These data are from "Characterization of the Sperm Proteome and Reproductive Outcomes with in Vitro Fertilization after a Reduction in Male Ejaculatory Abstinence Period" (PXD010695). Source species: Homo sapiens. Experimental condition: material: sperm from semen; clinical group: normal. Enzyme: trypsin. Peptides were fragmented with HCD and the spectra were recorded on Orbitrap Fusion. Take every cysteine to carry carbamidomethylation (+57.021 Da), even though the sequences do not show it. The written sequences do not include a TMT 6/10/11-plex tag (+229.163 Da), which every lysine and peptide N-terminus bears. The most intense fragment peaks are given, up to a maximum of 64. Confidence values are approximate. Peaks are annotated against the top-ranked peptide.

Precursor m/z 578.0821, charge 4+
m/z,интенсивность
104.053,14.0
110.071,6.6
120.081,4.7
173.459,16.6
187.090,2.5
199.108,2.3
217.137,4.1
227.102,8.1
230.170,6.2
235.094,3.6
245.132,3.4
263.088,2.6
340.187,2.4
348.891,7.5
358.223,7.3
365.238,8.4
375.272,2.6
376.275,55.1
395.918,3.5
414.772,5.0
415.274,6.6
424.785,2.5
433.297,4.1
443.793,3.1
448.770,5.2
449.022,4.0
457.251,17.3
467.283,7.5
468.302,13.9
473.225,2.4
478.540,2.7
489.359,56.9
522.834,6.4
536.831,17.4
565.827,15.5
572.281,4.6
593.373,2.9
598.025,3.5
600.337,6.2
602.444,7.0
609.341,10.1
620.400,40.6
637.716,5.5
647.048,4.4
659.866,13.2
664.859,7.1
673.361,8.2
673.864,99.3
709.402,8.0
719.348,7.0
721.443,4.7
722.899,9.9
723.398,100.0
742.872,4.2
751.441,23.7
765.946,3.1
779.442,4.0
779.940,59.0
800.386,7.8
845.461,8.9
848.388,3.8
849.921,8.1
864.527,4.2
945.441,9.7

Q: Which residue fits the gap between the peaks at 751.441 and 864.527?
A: A difference of 113.086 is observed; it matches leucine or isoleucine (L/I), residue mass 113.084.

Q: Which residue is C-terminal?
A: It is lysine (K).

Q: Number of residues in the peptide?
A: 14 amino acid residues.

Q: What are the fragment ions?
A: {"376.275": "y1", "489.359": "y2", "620.400": "y3", "751.441": "y4", "864.527": "y5", "443.793": "b4(2+)", "565.827": "b6(2+)", "609.341": "b7(2+)", "673.864": "b8(2+)", "723.398": "b9(2+)", "779.940": "b10(2+)", "845.461": "b11(2+)", "600.337": "b7-H2O(2+)", "664.859": "b8-H2O(2+)", "217.137": "int(LM-CO)", "235.094": "int(MM-CO)", "245.132": "int(LM)", "263.088": "int(MM)", "104.053": "immonium M", "230.170": "whole tag"}

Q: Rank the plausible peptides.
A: GKIEEDSEVLMMIK, 99%

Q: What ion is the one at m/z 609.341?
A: At m/z 609.341 the ion is b7(2+), which denotes the first 7 residues (GKIEEDS), charge 2+.

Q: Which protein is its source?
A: Protein CutA (CUTA, O60888), residues 111 to 124.

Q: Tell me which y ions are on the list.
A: y1, y2, y3, y4 and y5.

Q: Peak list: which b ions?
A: b4, b6, b7, b8, b9, b10 and b11.